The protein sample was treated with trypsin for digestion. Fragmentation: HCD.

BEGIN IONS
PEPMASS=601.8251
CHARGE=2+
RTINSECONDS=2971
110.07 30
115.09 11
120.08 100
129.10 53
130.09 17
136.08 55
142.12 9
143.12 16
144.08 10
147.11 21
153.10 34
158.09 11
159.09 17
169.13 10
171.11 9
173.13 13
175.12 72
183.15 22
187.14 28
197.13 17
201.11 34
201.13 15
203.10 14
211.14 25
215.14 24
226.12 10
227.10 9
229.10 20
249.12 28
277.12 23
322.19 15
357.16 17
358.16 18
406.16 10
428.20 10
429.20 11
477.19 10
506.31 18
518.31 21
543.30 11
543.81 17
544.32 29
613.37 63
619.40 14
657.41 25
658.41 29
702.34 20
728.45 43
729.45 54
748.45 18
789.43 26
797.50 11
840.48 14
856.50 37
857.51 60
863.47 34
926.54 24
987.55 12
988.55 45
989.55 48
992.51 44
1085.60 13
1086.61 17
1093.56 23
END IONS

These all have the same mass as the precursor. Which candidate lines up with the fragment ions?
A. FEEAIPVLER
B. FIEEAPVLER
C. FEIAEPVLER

The answer is A, FEEAIPVLER.

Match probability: 0.98
What each peak is: 175.12: y1, 613.37: y5, 797.50: y7, 926.54: y8, 277.12: b2, 406.16: b3, 477.19: b4, 158.09: y1-17, 249.12: a2, 120.08: F immonium